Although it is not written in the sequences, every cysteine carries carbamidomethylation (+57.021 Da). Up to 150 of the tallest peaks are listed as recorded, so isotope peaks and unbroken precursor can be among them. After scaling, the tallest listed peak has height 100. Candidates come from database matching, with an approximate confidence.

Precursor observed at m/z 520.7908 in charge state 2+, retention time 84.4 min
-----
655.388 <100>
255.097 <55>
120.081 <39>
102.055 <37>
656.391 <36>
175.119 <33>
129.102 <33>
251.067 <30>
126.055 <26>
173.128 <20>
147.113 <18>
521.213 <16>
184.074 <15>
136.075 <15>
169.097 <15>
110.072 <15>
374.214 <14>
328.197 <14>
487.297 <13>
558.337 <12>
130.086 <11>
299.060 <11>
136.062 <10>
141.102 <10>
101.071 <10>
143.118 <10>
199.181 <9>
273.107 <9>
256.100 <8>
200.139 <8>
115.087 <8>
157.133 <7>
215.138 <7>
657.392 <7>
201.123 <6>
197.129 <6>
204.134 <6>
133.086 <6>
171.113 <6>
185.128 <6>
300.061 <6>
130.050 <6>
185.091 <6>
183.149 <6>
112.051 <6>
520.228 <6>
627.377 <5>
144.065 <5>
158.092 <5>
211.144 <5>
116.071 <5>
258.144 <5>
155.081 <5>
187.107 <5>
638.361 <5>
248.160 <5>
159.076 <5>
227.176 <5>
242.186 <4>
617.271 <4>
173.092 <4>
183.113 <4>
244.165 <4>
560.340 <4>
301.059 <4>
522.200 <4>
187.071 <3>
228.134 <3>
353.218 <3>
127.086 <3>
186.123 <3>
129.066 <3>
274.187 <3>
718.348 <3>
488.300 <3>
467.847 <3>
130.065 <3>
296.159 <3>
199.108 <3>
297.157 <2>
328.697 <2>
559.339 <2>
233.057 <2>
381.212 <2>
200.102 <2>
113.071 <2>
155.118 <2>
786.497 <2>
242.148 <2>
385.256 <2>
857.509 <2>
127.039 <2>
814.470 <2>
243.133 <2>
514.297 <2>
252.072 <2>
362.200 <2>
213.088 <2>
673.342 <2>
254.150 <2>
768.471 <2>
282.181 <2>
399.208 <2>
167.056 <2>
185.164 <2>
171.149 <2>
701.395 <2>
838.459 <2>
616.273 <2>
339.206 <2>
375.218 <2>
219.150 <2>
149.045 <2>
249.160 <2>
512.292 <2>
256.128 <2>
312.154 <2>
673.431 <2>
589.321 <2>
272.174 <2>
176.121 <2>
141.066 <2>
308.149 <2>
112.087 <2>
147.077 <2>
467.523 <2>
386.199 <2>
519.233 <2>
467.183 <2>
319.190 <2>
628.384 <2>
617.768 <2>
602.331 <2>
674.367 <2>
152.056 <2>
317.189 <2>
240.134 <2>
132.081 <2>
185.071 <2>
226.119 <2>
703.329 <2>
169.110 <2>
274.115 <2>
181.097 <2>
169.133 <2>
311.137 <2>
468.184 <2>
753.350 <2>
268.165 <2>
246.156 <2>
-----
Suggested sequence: [+42.0106]-TELPAIGAAR, probability 0.99
Formula: C45H77N13O15
Calculated mass: 1039.5662 Da
Bond coverage: 8 of 9
Stretches of unproven order: G7-A8
Ion assignments:
ion	m/z
imm(E)	102.055
imm(R-NH3)	112.087
a(1)	116.071
b(1)	144.065
y(1)-NH3	158.092
y(1)	175.119
y(1) 13C	176.121
internal GAA	200.102
internal AIG	242.148
y(2)	246.156
b(2)-H2O	255.097
b(2)-H2O 13C	256.100
b(2)	273.107
internal LPA	282.181
y(7)++	328.197
y(7)++ 13C	328.697
y(4)	374.214
y(4) 13C	375.218
y(5)	487.297
y(5) 13C	488.300
y(6)	558.337
y(6) 13C	559.339
y(7)-NH3	638.361
y(7)	655.388
y(7) 13C	656.391
y(7) 13C2	657.392
y(8)	768.471

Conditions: Species of origin: Chlorella vulgaris. Sample details: material: whole cells; treatment: spark discharge; extract: pellet; time: directly processed. Enzyme used for proteolysis: trypsin. The mass spectrometer used was Q Exactive, with HCD as the fragmentation method.